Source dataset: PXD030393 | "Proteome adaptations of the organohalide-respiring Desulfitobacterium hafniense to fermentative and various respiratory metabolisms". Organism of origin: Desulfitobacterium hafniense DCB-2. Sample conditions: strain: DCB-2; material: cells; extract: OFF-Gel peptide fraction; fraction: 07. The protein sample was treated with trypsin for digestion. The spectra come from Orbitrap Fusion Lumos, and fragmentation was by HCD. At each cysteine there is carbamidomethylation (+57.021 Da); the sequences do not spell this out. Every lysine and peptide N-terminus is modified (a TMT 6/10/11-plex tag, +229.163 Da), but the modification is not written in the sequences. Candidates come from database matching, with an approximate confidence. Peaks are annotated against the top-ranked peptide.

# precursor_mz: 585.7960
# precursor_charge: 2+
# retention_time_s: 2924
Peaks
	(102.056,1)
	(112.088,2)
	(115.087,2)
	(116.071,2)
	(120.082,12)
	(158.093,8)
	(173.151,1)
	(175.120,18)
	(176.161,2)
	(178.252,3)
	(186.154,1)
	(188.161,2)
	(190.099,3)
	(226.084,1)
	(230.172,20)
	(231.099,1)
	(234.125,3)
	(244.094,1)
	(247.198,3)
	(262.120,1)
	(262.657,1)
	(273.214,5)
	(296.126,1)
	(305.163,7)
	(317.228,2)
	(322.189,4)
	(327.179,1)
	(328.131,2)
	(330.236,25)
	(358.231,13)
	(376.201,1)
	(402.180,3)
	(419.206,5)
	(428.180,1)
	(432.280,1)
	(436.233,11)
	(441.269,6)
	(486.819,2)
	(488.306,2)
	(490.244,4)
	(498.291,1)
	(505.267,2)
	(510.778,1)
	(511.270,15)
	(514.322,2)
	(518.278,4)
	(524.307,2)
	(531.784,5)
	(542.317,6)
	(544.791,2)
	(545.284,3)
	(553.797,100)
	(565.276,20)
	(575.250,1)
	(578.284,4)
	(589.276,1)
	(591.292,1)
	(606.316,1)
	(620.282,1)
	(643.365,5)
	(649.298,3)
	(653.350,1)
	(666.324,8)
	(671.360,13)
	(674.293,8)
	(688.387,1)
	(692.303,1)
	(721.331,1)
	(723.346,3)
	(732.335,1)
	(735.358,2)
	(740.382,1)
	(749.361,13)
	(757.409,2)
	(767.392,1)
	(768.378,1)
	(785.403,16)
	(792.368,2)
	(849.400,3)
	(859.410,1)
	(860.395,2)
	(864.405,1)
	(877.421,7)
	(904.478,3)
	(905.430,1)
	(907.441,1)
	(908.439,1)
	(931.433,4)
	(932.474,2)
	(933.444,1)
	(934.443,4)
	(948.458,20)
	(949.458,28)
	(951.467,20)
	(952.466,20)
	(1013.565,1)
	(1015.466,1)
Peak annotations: 175.120 -> y1 +R, 322.189 -> y2 +F, 436.233 -> y3 +N, 565.276 -> y4 +E, 666.324 -> y5 +T, 358.231 -> b1 +Q, 505.267 -> b2 +M(ox), 606.316 -> b3 +T, 735.358 -> b4 +E, 849.400 -> b5 +N, 158.093 -> y1-17, 305.163 -> y2-17, 419.206 -> y3-17, 649.298 -> y5-17, 749.361 -> y6-64, 441.269 -> b2-64, 542.317 -> b3-64, 671.360 -> b4-64, 785.403 -> b5-64, 932.474 -> b6-64, 330.236 -> a1, 553.797 -> parent-64^2, 102.056 -> imm. E, 112.088 -> imm. R-17, 120.082 -> imm. F, 230.172 -> tag ion
Top candidate: QM(ox)TENFR
How sure: secure
PTMs: oxidation on M2
Formula: C46[13C]4H80N13[15N]O16S
Theoretical neutral mass: 1169.5702 Da
Mass error: +6.2 ppm
Explained intensity: 57%
Backbone bonds with an ion: 6 of 6
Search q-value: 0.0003
Protein: Methyl-accepting chemotaxis sensory transducer (Dhaf_4362, B8FVG5)
Protein's organism: Desulfitobacterium hafniense
Specificity: one end was not made by the enzyme
Residues whose order the peaks leave open: none